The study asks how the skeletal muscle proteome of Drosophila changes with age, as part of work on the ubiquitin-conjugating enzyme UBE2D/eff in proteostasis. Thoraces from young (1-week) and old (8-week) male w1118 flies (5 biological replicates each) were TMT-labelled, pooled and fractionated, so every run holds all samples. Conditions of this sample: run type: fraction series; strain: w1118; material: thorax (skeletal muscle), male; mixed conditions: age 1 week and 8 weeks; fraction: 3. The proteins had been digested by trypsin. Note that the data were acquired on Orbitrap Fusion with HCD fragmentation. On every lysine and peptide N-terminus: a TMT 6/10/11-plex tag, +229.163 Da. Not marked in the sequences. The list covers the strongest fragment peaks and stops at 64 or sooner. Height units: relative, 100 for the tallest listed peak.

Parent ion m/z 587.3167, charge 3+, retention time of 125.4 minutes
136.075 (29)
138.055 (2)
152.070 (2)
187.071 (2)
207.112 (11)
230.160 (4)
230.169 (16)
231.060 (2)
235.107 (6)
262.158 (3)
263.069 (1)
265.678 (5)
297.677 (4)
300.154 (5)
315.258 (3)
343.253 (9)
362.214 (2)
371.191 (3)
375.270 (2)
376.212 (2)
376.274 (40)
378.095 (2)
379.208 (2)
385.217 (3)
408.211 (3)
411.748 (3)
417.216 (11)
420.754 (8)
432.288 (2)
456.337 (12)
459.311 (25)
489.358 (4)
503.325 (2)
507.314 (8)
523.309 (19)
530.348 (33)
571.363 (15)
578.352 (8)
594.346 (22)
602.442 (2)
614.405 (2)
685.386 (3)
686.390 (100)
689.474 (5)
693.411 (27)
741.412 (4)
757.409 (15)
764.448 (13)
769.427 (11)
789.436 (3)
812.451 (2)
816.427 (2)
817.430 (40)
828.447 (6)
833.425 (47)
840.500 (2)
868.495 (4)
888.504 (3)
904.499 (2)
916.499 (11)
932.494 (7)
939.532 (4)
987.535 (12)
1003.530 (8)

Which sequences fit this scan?
LIDDM[Oxidation]VAYAM[Oxidation]K
Chance of being right: 0.99

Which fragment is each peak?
{"376.27": "y1", "523.31": "y2", "262.16": "y2 2+", "594.35": "y3", "297.68": "y3 2+", "757.41": "y4", "379.21": "y4 2+", "828.45": "y5", "343.25": "b1", "456.34": "b2", "571.36": "b3", "686.39": "b4", "833.43": "b5", "932.49": "b6", "1003.53": "b7", "459.31": "y2-CH4SO", "230.16": "y2-CH4SO 2+", "530.35": "y3-CH4SO", "265.68": "y3-CH4SO 2+", "693.41": "y4-CH4SO", "764.45": "y5-CH4SO", "769.43": "b5-CH4SO", "868.50": "b6-CH4SO", "939.53": "b7-CH4SO", "315.26": "a1", "904.50": "a6", "207.11": "internal-AY-CO", "231.06": "internal-DD", "235.11": "internal-AY", "263.07": "internal-DM[Oxidation]", "378.10": "internal-DDM[Oxidation]", "136.08": "Imm-Y", "230.17": "intact tag"}

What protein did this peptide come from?
Isocitrate dehydrogenase [NADP] (Idh, B7Z0E0), residues 311 to 321; the same sequence is also encoded elsewhere (other genes: 1).

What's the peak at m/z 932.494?
It is b6 at m/z 932.494: the first 6 residues (LIDDMV), charge 1+.